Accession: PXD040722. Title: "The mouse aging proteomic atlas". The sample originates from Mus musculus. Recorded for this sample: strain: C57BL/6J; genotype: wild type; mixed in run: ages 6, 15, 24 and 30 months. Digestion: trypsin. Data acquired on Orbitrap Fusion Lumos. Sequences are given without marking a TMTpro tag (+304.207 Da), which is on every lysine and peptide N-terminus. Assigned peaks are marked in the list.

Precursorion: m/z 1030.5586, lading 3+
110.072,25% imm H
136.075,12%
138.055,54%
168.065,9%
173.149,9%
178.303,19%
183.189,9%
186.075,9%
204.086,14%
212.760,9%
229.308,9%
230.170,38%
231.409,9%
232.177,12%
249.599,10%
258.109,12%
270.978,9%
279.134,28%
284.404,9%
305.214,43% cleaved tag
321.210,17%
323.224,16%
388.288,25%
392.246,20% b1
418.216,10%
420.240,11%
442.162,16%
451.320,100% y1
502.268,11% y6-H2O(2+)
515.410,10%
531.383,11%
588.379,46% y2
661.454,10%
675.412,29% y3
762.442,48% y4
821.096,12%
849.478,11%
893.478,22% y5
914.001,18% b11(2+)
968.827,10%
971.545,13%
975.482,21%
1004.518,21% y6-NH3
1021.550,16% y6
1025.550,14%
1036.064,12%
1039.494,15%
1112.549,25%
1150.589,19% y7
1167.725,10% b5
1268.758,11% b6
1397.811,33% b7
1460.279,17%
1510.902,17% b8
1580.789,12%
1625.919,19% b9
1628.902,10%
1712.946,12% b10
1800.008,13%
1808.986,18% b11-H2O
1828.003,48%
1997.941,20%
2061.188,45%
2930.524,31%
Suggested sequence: SKELTTEIDSNIEQMSSHK, probability 0.99
PTMs: only the fixed ones
Backbone bonds with an ion: 15 of 18
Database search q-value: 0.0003
Protein match: Keratin, type I cytoskeletal 10 (Krt10, P02535)
Protein positions: 342-360
Organism: Mus musculus
Precursor neutral mass: 3088.654 Da